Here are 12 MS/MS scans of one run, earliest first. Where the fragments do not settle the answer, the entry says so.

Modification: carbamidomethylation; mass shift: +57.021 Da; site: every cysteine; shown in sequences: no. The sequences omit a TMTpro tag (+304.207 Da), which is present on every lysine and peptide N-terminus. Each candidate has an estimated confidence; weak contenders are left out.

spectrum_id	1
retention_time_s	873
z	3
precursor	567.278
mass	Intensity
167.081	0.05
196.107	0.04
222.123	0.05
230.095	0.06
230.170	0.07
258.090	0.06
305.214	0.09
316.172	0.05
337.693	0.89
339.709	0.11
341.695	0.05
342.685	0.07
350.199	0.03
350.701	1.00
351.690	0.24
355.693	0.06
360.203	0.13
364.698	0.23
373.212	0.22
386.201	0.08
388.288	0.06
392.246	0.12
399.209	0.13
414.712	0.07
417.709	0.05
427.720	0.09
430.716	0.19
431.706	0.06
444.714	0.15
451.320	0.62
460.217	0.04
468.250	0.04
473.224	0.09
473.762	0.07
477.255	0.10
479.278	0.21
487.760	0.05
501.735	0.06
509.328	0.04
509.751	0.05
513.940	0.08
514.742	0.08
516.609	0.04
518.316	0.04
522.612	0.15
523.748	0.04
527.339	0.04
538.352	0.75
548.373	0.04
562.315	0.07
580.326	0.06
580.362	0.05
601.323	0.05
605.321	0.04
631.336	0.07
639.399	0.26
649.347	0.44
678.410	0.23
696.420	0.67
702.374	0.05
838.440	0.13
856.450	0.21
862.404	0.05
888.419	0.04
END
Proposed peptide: SSTS[Phospho]PCGTSK (prob. 0.98)
Assigned peaks:
ion	m/z
y2	538.352
y4	696.420
y1	451.320
b4-H3PO4	649.347
y3	639.399
y4-H2O	678.410
b2	479.278
y5	856.450
y5-H2O	838.440
b1	392.246
y4-H2O^2	339.709
y6^2	477.255
whole tag	305.214
b3-H2O	562.315
internal PC-CO	230.095
internal PC	258.090
b3	580.326
y6-H2O^2	468.250

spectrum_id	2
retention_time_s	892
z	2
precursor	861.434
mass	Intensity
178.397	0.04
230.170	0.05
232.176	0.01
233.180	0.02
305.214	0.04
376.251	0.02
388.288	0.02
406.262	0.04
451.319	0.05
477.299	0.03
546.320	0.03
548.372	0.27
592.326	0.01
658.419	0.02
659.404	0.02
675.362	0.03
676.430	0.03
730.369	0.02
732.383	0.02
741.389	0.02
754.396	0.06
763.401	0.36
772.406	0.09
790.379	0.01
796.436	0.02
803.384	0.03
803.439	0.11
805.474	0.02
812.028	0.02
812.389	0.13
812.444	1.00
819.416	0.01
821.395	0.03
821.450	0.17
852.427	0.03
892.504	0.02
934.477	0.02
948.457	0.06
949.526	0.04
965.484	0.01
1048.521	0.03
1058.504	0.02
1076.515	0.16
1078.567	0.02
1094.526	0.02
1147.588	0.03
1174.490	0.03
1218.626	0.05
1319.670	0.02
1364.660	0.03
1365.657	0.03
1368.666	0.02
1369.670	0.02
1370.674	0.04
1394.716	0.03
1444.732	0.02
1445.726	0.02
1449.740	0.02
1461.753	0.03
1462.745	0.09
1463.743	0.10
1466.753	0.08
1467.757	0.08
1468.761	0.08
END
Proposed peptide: TAS[Phospho]EGSEQPK (prob. 0.99)
Assigned peaks:
ion	m/z
prec-H3PO4^2	812.444
y2	548.372
b8-H3PO4	1076.515
b7-H3PO4	948.457
y9-H3PO4	1218.626
y1	451.319
b1	406.262
y6	949.526
whole tag	305.214
b3-H3PO4	546.320
b4-H3PO4	675.362
prec-H2O^2	852.427
y8-H3PO4	1147.588
b8	1174.490
b2	477.299
y3	676.430
y7	1078.567
y3-NH3	659.404
y3-H2O	658.419
b5-H3PO4	732.383
y5	892.504
y4	805.474
b6-H3PO4	819.416

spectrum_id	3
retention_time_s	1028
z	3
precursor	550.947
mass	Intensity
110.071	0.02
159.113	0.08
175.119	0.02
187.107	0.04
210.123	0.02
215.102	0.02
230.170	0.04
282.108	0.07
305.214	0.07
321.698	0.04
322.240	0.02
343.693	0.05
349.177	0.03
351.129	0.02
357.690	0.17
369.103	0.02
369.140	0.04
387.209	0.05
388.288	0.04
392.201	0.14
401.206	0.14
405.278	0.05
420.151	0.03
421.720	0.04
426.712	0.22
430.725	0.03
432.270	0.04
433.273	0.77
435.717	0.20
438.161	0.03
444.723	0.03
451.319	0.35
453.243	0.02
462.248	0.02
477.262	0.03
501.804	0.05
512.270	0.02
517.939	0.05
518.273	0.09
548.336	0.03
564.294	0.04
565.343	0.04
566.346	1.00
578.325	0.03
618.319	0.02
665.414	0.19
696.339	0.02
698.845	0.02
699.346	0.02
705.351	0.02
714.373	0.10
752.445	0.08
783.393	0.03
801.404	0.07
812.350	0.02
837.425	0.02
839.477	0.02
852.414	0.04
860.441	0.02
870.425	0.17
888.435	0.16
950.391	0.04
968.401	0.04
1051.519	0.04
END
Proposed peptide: QPS[Phospho]DSSVDK (prob. 0.99)
Assigned peaks:
ion	m/z
y2	566.346
b1	433.273
y1	451.319
y3	665.414
b6-H3PO4	888.435
b4-H3PO4	714.373
y4	752.445
internal SV-CO	159.113
whole tag	305.214
b5-H3PO4	801.404
a1	405.278
b6-H2O	968.401
internal SV	187.107
y2-H2O	548.336
internal VD	215.102
y5	839.477
b4	812.350
y7-H3PO4^2	512.270

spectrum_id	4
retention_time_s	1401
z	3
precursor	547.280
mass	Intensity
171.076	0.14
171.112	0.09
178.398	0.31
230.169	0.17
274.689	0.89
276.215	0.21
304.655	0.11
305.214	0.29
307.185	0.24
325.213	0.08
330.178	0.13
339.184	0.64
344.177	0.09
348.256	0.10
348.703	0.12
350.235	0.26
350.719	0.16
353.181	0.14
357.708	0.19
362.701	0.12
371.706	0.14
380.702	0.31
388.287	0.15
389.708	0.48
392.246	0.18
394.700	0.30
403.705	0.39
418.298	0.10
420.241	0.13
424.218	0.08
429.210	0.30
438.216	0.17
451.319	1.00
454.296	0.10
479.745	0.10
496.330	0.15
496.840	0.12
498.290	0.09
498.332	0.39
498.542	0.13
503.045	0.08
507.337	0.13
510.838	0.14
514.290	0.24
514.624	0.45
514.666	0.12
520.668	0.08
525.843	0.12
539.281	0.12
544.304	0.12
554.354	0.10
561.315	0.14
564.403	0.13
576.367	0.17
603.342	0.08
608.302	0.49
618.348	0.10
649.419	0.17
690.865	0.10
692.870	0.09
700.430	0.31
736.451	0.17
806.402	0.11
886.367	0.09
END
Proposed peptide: SM[Oxidation]S[Phospho]PTSTPK (prob. 0.99)
Assigned peaks:
ion	m/z
y1	451.319
y2^2	274.689
b3-H3PO4	608.302
prec-H3PO4^3	514.624
whole tag	305.214
b1	392.246
y4	736.451
y3	649.419
b2	539.281
b5-H3PO4	806.402
b5-H2O	886.367
y3^2	325.213

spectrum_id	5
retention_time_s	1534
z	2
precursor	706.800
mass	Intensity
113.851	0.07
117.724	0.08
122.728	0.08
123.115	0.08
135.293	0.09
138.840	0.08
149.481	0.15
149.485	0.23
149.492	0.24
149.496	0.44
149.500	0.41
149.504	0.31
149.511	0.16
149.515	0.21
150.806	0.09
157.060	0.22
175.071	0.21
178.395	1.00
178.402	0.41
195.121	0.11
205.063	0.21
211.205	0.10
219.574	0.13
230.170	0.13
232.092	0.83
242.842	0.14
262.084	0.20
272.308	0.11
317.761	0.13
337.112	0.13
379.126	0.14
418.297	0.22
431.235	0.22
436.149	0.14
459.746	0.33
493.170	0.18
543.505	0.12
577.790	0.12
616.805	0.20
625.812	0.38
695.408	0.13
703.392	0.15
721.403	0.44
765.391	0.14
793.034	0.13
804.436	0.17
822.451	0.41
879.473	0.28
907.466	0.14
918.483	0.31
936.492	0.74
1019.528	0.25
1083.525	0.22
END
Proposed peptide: LSSETGGM[Oxidation]GS[Phospho]S (prob. 0.90); LSSETGGM[Oxidation]GSS[Phospho] (prob. 0.10)
These differ only in where the modification sits.
Assigned peaks, assuming the first:
ion	m/z
y3-H3PO4	232.092
b7	936.492
b4	721.403
b5	822.451
b7-H2O	918.483
b6	879.473
b8-CH4SO	1019.528
b1	418.297
b8	1083.525
y2-H3PO4	175.071
internal GGM[Oxidation]	262.084
y6-H3PO4	493.170
b5-H2O	804.436
b4-H2O	703.392
y5-H3PO4	436.149
y4-H3PO4	379.126

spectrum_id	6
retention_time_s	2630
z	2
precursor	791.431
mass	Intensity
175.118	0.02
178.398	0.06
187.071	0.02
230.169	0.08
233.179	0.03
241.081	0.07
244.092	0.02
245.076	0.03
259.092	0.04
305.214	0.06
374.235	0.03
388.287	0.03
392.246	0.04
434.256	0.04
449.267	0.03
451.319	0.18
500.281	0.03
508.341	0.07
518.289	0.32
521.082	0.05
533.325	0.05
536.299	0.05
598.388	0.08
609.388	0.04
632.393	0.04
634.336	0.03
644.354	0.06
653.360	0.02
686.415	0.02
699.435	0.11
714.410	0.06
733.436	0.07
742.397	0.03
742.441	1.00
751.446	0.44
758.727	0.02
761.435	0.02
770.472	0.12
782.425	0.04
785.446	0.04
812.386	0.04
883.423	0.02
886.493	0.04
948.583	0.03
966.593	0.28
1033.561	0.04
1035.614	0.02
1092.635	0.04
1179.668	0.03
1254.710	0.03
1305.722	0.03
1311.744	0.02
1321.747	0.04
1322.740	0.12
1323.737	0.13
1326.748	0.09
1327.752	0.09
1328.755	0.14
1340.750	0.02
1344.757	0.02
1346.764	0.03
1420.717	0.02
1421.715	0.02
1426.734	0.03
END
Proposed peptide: SGS[Phospho]PVATFK (prob. 0.99)
Assigned peaks:
ion	m/z
prec-H3PO4^2	742.441
b3-H3PO4	518.289
y6	966.593
y1	451.319
y4	770.472
y3	699.435
y2	598.388
whole tag	305.214
b5-H3PO4	714.410
b6-H3PO4	785.446
b1	392.246
prec-H2O^2	782.425
b5	812.386
b8-H3PO4	1033.561
y8-H3PO4	1092.635
b7-H3PO4	886.493
y6-H2O	948.583
b2	449.267
b6	883.423
y7-H3PO4	1035.614

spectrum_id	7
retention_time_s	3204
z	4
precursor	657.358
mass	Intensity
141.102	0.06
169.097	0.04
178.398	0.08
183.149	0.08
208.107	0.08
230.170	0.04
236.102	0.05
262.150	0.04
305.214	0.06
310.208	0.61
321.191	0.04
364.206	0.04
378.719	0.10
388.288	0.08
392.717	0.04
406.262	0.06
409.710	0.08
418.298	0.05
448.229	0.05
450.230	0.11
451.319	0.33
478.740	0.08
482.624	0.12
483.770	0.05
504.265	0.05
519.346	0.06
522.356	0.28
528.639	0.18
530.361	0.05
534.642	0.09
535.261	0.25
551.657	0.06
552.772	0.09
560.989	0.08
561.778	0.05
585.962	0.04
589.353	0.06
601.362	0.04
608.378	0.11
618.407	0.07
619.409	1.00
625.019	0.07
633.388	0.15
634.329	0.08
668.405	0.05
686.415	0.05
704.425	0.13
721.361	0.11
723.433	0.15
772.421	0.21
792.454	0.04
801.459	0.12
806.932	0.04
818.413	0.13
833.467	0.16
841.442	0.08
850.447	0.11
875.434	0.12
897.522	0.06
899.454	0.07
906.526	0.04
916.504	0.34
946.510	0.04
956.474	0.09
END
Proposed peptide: TLNAET[Phospho]PKSS[Phospho]PLPAK (prob. 0.60); TLNAET[Phospho]PKS[Phospho]SPLPAK (prob. 0.40)
These differ only in where the modification sits.
Assigned peaks, assuming the first:
ion	m/z
y3	619.409
y3^2	310.208
b6-H3PO4	916.504
y1	451.319
y2	522.356
b8^2	772.421
b5	833.467
b3	633.388
b8-H3PO4^2	723.433
b4	704.425
b10-H3PO4^2	850.447
internal PA-CO	141.102
b2	519.346
whole tag	305.214
b1	406.262
internal PK	530.361
b4-H2O	686.415
b9-H2O^2	806.932
internal PA	169.097

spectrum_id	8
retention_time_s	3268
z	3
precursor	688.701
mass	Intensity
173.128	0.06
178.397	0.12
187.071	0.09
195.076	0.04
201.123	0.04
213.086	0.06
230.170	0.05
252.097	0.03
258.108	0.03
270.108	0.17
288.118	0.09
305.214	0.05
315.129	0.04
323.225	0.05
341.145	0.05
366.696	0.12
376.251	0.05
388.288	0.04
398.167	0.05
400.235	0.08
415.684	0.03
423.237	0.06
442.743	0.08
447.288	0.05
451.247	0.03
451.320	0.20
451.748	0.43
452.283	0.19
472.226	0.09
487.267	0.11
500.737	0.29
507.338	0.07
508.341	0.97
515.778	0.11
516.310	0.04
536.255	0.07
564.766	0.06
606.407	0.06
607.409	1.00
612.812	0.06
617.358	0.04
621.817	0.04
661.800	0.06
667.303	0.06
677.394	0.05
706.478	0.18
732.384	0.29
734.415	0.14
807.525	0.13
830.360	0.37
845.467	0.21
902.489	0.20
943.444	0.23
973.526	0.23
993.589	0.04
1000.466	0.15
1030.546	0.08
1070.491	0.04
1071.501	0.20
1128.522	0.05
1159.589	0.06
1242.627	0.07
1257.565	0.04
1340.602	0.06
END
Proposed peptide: AAS[Phospho]TDLGAGETVVGK (prob. 0.85); AAST[Phospho]DLGAGETVVGK (prob. 0.15)
These differ only in where the modification sits.
Assigned peaks, assuming the first:
ion	m/z
y3	607.409
y2	508.341
b5	830.360
b5-H3PO4	732.384
b8-H3PO4	973.526
b6	943.444
b6-H3PO4	845.467
y1	451.320
b8	1071.501
b7-H3PO4	902.489
y4	706.478
internal GET-H2O	270.108
b7	1000.466
y5	807.525
internal GE	187.071
internal GET	288.118
b9-H3PO4	1030.546
b10-H3PO4	1159.589
b11-H2O	1340.602
internal TV-CO	173.128
b1	376.251
b2	447.288
whole tag	305.214
b9	1128.522
internal TV	201.123
b4-H3PO4	617.358
b10	1257.565
y7	993.589
internal GAGE	315.129
b3-H3PO4	516.310
internal AGE	258.108

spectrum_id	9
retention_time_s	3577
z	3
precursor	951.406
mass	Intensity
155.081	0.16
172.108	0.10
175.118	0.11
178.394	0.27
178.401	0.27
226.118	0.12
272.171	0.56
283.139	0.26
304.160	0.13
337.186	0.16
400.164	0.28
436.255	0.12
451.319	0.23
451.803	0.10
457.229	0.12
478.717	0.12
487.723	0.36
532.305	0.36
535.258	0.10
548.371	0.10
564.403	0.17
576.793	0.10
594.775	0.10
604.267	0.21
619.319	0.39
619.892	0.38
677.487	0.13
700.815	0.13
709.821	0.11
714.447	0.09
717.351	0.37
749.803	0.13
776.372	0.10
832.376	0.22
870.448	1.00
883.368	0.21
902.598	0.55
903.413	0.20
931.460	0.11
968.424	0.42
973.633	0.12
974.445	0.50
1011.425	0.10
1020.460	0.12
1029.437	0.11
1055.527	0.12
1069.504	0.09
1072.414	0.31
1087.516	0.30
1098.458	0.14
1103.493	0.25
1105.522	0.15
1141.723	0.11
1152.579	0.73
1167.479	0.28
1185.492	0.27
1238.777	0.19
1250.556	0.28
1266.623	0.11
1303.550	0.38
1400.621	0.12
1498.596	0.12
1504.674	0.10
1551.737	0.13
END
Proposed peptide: MNS[Phospho]PSQSSPGMNPGQPTSMLS[Phospho]PR (prob. 0.75); MNS[Phospho]PSQSSPGMNPGQPTS[Phospho]MLSPR (prob. 0.10)
These differ only in where the modification sits.
Assigned peaks, assuming the first:
ion	m/z
y8-H3PO4	870.448
y11-H3PO4	1152.579
y2	272.171
y8	968.424
b3-H3PO4	619.319
internal PGMN	400.164
y11	1250.556
b8-H2O	1185.492
internal PGQ	283.139
b5-H2O	883.368
b8-H3PO4	1105.522
b7-H2O	1098.458
y15-H3PO4	1551.737
y10-H3PO4	1055.527
b1	436.255
b6-H3PO4	931.460
y1	175.118
y12-H3PO4	1266.623
b6	1029.437
b12-H3PO4	1504.674
y15-H3PO4^2	776.372
b6-H2O	1011.425
y11-H3PO4^2	576.793

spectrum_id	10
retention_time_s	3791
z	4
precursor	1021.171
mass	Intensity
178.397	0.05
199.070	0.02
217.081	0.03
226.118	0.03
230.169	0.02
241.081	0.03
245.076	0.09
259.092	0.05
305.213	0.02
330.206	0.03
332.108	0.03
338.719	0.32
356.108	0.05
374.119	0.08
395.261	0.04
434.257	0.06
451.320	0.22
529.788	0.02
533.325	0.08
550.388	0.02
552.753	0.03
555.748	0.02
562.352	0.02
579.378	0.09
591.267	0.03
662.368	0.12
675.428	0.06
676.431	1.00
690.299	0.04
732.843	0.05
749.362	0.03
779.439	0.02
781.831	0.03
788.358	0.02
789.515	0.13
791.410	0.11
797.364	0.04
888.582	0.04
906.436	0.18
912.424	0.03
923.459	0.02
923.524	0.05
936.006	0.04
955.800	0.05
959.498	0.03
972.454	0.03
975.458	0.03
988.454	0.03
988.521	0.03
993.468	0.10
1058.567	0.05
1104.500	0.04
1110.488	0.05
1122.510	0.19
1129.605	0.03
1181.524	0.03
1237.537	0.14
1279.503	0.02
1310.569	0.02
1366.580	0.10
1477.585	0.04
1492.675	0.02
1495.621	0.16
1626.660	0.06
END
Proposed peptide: EVEEDSEDEEMSEDEEDDS[Phospho]S[Phospho]GEEVVIPQK (prob. 0.45); EVEEDSEDEEMS[Phospho]EDEEDDS[Phospho]SGEEVVIPQK (prob. 0.30); EVEEDSEDEEMS[Phospho]EDEEDDSS[Phospho]GEEVVIPQK (prob. 0.25)
These differ only in where the modification sits.
Assigned peaks, assuming the first:
ion	m/z
y3	676.431
y3^2	338.719
y1	451.320
b7	1122.510
b5	906.436
b10	1495.621
b8	1237.537
y4	789.515
b3	662.368
b4	791.410
b6	993.468
b9	1366.580
internal ED	245.076
y2	579.378
b2	533.325
internal EED	374.119
b11	1626.660
b1	434.257
internal EE	259.092
internal EED-H2O	356.108
b7-H2O	1104.500
y5	888.582
y4^2	395.261
b6-H2O	975.458
internal EDS	332.108
y3-NH3^2	330.206
internal EE-H2O	241.081
internal PQ	226.118
internal SE	217.081
whole tag	305.213
y2-NH3	562.352
internal SE-H2O	199.070

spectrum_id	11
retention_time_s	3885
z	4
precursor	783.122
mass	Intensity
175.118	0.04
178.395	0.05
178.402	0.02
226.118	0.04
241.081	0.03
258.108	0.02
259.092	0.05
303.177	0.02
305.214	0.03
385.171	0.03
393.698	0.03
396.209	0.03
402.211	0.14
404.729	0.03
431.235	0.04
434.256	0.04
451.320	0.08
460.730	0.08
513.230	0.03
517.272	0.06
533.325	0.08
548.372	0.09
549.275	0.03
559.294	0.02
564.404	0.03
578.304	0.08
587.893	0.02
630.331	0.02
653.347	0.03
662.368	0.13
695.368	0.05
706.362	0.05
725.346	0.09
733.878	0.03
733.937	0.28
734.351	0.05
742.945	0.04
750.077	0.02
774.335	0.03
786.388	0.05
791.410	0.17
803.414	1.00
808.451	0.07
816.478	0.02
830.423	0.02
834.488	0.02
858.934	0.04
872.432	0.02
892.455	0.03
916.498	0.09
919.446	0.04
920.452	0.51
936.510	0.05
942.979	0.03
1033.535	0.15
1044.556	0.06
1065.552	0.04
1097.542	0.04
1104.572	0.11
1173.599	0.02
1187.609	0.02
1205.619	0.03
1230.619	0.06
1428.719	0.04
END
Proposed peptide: EVEEELATSGGQS[Phospho]PTGEQIPQFQQR (prob. 0.80); EVEEELATS[Phospho]GGQSPTGEQIPQFQQR (prob. 0.15)
These differ only in where the modification sits.
Assigned peaks, assuming the first:
ion	m/z
y6	803.414
b5	920.452
b4	791.410
b6	1033.535
y6^2	402.211
b3	662.368
b7	1104.572
y7	916.498
y4	578.304
b2	533.325
y8	1044.556
y10	1230.619
internal EE	259.092
y6-NH3	786.388
y5	706.362
y12	1428.719
internal PQ	226.118
b1	434.256
y1	175.118
y3	431.235
internal PTGEQ	513.230
internal EE-H2O	241.081
internal PTGE	385.171
b8	1205.619
y6-NH3^2	393.698
a5	892.455
whole tag	305.214
internal EQ	258.108
y2	303.177
y9	1173.599
b8-H2O	1187.609

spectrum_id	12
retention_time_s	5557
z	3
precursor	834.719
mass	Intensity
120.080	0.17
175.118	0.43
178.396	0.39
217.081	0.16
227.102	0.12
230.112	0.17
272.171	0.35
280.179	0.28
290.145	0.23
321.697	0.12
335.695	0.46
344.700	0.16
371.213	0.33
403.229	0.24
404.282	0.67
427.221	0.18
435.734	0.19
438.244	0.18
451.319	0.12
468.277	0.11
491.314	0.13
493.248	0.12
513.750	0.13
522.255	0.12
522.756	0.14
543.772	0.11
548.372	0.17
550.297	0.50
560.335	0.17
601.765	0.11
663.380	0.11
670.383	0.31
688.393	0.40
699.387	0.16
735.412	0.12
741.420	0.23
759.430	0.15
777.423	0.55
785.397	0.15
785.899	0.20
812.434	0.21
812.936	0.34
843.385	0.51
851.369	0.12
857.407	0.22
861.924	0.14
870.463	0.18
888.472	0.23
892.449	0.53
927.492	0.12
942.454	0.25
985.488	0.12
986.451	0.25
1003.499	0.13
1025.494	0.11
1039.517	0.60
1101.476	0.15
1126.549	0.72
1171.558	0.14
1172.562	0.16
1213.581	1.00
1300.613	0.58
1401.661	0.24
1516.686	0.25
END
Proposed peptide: VSS[Phospho]QAEDTSSSFDNLFIDR (prob. 0.98)
Assigned peaks:
ion	m/z
y10	1213.581
y9	1126.549
b1	404.282
y8	1039.517
y11	1300.613
y6	777.423
y7	892.449
y4	550.297
y1	175.118
b4-H3PO4	688.393
b6	986.451
y13	1516.686
y12	1401.661
y3	403.229
b6-H3PO4	888.472
y2	290.145
b5	857.407
b3-H3PO4	560.335
immonium F	120.080
internal DT	217.081
b5-H3PO4	759.430
b7	1101.476
b2	491.314
b7-H3PO4	1003.499
y5	663.380

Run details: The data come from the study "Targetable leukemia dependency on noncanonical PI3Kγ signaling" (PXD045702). Material from Homo sapiens was analysed. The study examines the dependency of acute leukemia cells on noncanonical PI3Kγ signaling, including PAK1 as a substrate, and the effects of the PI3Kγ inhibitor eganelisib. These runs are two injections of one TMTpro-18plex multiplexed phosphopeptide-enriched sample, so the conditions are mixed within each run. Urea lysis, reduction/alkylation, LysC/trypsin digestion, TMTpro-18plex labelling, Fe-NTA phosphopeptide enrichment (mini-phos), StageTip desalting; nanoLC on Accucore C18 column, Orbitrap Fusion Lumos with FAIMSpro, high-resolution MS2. The sample: extract: phosphopeptide enrichment (Fe-NTA). Proteins were digested with trypsin. How were the spectra acquired? On Orbitrap Fusion Lumos, using HCD.